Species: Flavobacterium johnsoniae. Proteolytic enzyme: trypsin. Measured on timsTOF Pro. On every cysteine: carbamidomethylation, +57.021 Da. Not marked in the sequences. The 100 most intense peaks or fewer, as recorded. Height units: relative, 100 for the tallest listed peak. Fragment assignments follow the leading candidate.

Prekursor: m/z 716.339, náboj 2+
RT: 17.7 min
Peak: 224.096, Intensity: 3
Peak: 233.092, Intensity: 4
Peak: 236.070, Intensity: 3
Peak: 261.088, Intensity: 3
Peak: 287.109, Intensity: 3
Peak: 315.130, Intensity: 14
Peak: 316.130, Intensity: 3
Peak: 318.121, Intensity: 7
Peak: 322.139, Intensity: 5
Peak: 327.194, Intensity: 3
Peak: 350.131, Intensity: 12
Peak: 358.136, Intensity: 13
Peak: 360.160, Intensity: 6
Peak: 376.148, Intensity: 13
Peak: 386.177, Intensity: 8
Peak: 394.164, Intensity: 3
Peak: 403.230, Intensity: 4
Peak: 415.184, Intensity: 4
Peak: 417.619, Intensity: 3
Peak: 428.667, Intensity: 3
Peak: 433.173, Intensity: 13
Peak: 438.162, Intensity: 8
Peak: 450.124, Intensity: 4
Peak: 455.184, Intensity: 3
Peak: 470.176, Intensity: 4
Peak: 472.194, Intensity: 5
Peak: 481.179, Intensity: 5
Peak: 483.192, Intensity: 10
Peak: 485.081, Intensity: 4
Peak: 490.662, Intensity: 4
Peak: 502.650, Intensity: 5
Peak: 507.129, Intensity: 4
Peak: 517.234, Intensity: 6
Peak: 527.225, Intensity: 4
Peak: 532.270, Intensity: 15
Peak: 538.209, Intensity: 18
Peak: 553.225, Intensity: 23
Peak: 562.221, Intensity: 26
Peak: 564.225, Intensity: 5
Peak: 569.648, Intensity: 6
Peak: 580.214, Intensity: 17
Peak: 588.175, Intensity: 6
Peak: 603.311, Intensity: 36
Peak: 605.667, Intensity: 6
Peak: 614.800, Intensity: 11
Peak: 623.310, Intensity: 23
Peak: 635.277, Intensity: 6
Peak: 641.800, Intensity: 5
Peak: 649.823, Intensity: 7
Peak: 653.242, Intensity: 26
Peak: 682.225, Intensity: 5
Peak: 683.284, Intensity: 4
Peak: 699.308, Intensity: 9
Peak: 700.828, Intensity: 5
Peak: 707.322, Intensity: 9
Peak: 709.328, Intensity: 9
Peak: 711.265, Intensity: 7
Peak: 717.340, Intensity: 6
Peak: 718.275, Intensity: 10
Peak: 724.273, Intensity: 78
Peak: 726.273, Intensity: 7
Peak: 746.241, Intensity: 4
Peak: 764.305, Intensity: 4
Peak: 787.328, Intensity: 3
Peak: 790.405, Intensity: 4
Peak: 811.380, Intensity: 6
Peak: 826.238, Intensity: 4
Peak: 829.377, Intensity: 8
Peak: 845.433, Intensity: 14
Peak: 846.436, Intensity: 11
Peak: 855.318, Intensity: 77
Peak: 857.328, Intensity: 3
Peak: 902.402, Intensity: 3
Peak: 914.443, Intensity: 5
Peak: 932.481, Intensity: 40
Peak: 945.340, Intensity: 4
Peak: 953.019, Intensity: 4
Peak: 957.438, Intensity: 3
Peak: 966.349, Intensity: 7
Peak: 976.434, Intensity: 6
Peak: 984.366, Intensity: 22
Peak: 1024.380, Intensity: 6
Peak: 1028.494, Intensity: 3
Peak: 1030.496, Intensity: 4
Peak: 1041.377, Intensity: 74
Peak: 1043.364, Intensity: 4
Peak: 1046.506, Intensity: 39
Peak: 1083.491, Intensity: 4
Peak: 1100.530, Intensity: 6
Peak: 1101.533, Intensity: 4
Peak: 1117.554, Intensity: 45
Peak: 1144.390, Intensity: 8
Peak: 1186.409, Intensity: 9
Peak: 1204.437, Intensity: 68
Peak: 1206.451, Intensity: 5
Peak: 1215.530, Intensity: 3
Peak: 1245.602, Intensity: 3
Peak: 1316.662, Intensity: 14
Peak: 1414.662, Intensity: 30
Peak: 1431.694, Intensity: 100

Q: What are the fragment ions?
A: 403.230 y4, 532.270 y5, 603.311 y6, 845.433 y8, 932.481 y9, 1046.506 y10, 1117.554 y11, 1245.602 y12, 623.310 y12++, 1316.662 y13, 315.130 b3, 829.377 b8, 914.443 y9-H2O, 1028.494 y10-H2O, 1100.530 y11-NH3, 614.800 y12-NH3++, 649.823 y13-H2O++, 483.192 b5-NH3, 707.322 prec-H2O++, 316.130 b3 13C, 846.436 y8 13C, 1101.533 y11-NH3 13C

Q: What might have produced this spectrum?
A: N(deam)AQANSEIAENAAK
Certainty: 95%

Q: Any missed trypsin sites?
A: No missed sites.

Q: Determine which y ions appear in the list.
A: y4, y5, y6, y8, y9, y10, y11, y12 and y13.

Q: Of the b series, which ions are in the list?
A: b3 and b8.

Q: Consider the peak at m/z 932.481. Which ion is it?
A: The ion observed at m/z 932.481 is y9. It represents the last 9 residues (SEIAENAAK), charge 1+.